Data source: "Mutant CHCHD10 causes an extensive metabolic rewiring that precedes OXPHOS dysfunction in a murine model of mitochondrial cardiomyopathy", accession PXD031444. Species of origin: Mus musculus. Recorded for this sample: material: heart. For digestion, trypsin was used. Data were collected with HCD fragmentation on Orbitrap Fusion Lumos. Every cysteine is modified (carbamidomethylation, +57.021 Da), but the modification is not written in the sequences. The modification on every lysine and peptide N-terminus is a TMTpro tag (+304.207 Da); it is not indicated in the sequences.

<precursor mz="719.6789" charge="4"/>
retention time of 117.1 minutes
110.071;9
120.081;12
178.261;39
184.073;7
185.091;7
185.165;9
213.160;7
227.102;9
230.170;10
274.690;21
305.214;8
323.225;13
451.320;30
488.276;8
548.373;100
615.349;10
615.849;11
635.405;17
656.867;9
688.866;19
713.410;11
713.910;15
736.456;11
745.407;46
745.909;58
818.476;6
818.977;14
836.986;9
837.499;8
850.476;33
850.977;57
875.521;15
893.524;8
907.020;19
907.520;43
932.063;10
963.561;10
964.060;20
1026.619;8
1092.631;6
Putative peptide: ELTLM(+15.99)ALHM(+15.99)IPLILLTTSPK 0.99
Molecular formula: C119[13C]14H229N25[15N]4O35S2
Intensity explained: 66%
Backbone bonds with an ion: 12 of 19
Observed mass: 2874.686 Da
Annotation:
451.320 → y1
548.373 → y2
274.690 → y2++
635.405 → y3
736.456 → y4
837.499 → y5
1092.631 → b7
615.349 → b8++
688.866 → b9++
745.407 → b10++
850.476 → b12++
907.020 → b13++
963.561 → b14++
185.091 → internal SP
110.071 → Imm-H
305.214 → cleaved tag
615.849 → b8++ isotope
745.909 → b10++ isotope
850.977 → b12++ isotope
964.060 → b14++ isotope